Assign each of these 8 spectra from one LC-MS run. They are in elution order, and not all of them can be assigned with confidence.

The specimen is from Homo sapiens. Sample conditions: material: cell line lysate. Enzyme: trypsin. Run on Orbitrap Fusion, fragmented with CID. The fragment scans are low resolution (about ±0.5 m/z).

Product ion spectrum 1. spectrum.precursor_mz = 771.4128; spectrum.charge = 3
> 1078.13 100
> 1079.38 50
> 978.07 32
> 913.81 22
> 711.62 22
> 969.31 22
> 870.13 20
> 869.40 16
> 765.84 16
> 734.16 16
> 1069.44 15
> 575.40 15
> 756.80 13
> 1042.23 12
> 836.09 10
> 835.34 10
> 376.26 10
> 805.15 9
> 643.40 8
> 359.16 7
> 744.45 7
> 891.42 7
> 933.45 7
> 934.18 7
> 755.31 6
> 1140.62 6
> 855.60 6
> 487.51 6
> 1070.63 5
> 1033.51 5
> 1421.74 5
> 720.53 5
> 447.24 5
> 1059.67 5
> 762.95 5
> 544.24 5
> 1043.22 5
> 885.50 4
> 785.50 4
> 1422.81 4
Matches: {"(tmt)-EQGVTFPAIGSQAAEQAK(tmt) plus a sodium ion in place of a proton (+21.982 Da), site not determined": "90%"}
Matched peaks: 376.26 y1, 447.24 y2, 544.24 b3, 575.40 y3, 643.40 b4, 711.62 y12(2+), 744.45 b5, 765.84 p-H2O(3+), 835.34 y14(2+), 869.40 b15(2+), 891.42 b6, 913.81 y16(2+), 933.45 b16(2+), 969.31 b17(2+), 1059.67 b8, 1140.62 y9, 1421.74 y12, 1422.81 y12 isotope

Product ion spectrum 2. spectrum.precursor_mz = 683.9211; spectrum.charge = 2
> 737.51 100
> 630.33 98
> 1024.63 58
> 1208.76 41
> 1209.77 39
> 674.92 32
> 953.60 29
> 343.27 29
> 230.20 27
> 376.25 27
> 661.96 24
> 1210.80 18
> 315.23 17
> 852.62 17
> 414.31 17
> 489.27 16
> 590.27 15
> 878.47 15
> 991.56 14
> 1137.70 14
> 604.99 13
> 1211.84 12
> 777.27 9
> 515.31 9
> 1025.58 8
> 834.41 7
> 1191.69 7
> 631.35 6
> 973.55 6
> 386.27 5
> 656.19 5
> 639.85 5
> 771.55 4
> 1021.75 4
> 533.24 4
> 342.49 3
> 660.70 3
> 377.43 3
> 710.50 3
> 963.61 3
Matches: {"(tmt)-IATDFTLK(tmt)": "99%"}
Matched peaks: 315.23 a1, 343.27 b1, 376.25 y1, 377.43 y1 isotope, 386.27 a2, 414.31 b2, 489.27 y2, 515.31 b3, 590.27 y3, 630.33 b4, 631.35 b4 isotope, 674.92 p-H2O(2+), 737.51 y4, 834.41 y5-H2O, 852.62 y5, 878.47 b6, 953.60 y6, 963.61 a7, 973.55 b7-H2O, 991.56 b7, 1024.63 y7, 1025.58 y7 isotope

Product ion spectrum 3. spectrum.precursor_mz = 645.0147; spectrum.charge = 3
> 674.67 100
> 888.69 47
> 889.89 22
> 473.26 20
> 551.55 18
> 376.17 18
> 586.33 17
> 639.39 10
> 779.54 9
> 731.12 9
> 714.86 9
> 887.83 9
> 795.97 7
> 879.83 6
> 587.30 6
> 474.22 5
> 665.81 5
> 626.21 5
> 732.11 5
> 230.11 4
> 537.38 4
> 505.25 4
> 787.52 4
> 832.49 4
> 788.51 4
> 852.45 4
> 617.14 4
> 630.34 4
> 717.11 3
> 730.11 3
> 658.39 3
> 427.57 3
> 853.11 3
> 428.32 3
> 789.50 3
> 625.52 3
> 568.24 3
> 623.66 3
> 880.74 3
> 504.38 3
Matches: {"(tmt)-LQANFFEMDIPK(tmt), carrying a sodium ion in place of a proton (+21.982 Da) at an undetermined site": "90%"}
Matched peaks: 376.17 y1, 473.26 y2, 474.22 y2 isotope, 551.55 b7(2+), 586.33 y3, 587.30 y3 isotope, 674.67 b9(2+), 731.12 b10(2+), 779.54 b11(2+), 795.97 y11(2+), 832.49 y5

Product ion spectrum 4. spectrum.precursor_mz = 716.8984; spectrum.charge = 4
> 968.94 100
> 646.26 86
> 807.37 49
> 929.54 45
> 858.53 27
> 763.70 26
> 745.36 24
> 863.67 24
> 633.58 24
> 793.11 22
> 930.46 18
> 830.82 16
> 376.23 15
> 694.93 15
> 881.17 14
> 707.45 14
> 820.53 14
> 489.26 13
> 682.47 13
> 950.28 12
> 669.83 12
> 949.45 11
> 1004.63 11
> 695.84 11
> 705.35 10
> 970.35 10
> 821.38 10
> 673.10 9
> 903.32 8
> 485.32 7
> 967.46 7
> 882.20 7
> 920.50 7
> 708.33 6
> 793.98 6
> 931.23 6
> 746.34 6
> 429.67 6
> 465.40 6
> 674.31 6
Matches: {"(tmt)-EEEGALAPLLSHGQVHFLW(diox)IK(tmt)": "90%"}
Matched peaks: 376.23 y1, 465.40 b7(2+), 489.26 y2, 633.58 b16(3+), 646.26 y14(3+), 682.47 b17(3+), 694.93 y9(2+), 707.45 y3, 708.33 y3 isotope, 745.36 b5, 746.34 b5 isotope, 763.70 y10(2+), 793.11 b19(3+) or y19(3+), 807.37 y11(2+), 820.53 y4, 858.53 b6, 863.67 y12(2+), 881.17 b15(2+), 920.50 y13(2+), 929.54 b7, 930.46 b7 isotope, 949.45 b16(2+), 967.46 y5, 968.94 y14(2+)

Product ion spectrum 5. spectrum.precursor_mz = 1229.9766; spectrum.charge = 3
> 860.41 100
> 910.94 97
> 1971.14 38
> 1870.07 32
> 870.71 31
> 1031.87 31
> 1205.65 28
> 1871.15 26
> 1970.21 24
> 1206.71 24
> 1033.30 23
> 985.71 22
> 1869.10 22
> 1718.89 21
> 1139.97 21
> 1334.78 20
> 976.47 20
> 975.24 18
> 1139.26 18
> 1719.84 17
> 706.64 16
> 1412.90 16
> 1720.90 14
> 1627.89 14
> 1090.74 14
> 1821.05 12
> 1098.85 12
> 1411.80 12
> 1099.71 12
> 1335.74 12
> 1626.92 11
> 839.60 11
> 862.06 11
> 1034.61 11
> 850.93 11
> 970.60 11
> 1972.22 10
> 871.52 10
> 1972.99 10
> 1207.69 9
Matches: {"(tmt)-LAALQLMQQNASQLETPSSLEN(deam)GGPSSLESK(tmt)": "90%"}
Matched peaks: 706.64 b11(2+), 839.60 b6, 860.41 y15(2+), 870.71 b14(2+), 910.94 y16(2+), 970.60 b7, 975.24 y17(2+), 976.47 y7, 985.71 b16(2+), 1031.87 y18(2+), 1090.74 y9, 1098.85 b8, 1139.26 y20(2+), 1205.65 y10, 1206.71 y10 isotope, 1334.78 y11, 1335.74 y11 isotope, 1411.80 b11, 1626.92 b13, 1627.89 b13 isotope, 1718.89 y15, 1719.84 y15 isotope, 1869.10 b15, 1970.21 b16

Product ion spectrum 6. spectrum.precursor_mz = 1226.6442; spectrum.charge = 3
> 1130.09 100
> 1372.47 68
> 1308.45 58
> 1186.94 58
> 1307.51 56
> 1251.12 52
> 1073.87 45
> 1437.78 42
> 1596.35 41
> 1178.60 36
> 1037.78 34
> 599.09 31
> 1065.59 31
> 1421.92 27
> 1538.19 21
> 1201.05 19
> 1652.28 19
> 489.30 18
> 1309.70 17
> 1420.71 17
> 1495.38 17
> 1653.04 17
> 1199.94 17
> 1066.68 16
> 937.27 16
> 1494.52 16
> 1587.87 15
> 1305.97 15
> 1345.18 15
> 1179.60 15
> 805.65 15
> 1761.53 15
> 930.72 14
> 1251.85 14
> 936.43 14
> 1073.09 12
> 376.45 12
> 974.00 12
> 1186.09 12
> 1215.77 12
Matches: {"(tmt)-PNGEK(tmt)PDEFESGISQALLELEMNSDLK(tmt)": "99%"}
Matched peaks: 489.30 y2, 599.09 b7(2+), 936.43 y6, 1037.78 b15(2+), 1065.59 y7, 1066.68 y7 isotope, 1073.09 b16(2+), 1178.60 y8, 1186.09 b18(2+), 1251.12 b19(2+), 1307.51 y9 or b20(2+), 1420.71 y10, 1494.52 b23(2+), 1538.19 b24(2+), 1587.87 y12-NH3, 1652.28 b26(2+)

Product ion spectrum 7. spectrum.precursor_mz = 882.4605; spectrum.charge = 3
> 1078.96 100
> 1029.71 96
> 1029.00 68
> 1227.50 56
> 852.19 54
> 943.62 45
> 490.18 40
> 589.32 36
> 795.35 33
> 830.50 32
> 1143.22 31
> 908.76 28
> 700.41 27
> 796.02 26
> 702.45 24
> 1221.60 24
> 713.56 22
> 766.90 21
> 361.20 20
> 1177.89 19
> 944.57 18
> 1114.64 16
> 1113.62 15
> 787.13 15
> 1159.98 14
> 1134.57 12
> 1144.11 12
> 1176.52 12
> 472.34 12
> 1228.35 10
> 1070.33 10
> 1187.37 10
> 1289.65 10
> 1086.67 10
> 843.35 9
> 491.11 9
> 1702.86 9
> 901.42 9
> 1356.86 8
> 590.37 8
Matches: {"(tmt)-ELDLSNN(deam)C(cam)LGDAGILQLVESVR": "80%", "(tmt)-ELDLSN(deam)NC(cam)LGDAGILQLVESVR": "20%"}
These differ only in where the modification sits.
Matched peaks (first sequence): 361.20 y3, 472.34 b2 or y8(2+), 490.18 y4, 491.11 y4 isotope, 589.32 y5, 590.37 y5 isotope, 700.41 b4, 702.45 y6, 766.90 b12(2+), 795.35 b13(2+), 830.50 y7, 843.35 b14-H2O(2+) or b14-NH3(2+), 852.19 b14(2+), 901.42 b6, 908.76 b15(2+), 943.62 y8, 944.57 y8 isotope, 1029.00 b17(2+), 1078.96 b18(2+), 1113.62 y10, 1134.57 b19-H2O(2+) or b19-NH3(2+), 1143.22 b19(2+), 1176.52 b8, 1289.65 b9, 1356.86 y13, 1702.86 b14

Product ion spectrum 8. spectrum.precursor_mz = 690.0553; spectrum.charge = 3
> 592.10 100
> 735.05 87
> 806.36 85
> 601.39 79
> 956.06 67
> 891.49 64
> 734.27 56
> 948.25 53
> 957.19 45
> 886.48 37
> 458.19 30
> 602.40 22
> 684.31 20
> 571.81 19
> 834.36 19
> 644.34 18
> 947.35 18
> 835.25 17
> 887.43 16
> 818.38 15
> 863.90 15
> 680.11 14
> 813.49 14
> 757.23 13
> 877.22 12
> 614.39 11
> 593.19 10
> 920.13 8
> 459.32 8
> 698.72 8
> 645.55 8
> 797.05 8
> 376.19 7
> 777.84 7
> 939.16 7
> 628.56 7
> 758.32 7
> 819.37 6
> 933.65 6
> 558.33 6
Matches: {"(tmt)-LDSVIEFSIPDSLLIR + a sodium ion in place of a proton (+21.982 Da) (site open)": "90%"}
Matched peaks: 458.19 b2, 459.32 b2 isotope, 592.10 y10(2+), 601.39 y5, 602.40 y5 isotope, 644.34 b4, 684.31 p-H2O(3+), 734.27 b11(2+), 757.23 b5, 758.32 b5 isotope, 777.84 b12(2+), 797.05 y14-H2O(2+), 806.36 y14(2+), 818.38 y7-NH3, 819.37 y7-NH3 isotope, 834.36 b13(2+), 863.90 y15(2+), 886.48 b6, 887.43 b6 isotope, 947.35 b15(2+), 948.25 y8